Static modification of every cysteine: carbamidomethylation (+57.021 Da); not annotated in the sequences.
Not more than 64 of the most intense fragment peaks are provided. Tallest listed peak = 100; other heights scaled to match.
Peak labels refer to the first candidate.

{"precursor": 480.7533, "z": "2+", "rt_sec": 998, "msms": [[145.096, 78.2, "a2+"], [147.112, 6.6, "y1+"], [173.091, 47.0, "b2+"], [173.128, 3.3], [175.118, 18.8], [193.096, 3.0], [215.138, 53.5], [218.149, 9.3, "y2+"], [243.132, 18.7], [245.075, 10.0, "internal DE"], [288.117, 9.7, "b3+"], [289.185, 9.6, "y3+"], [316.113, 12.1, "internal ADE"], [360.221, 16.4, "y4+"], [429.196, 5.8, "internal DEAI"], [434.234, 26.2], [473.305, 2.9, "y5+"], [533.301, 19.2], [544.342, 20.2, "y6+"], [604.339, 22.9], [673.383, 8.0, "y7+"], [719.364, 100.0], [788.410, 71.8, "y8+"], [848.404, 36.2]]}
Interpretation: TADEAIAAAK (0.99)
Modified residues: none | Formula: C40H69N11O16 | Theoretical neutral mass: 959.4924 Da | Matched intensity: 50% | Backbone bonds with an ion: 8 of 9 | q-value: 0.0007

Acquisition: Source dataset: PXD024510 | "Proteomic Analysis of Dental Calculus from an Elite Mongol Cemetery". Sample details: organism: Homo sapiens; material: dental calculus (archaeological); extract: SP3 protein extraction, trypsin digest. Protease: trypsin. The spectra were recorded on Q Exactive.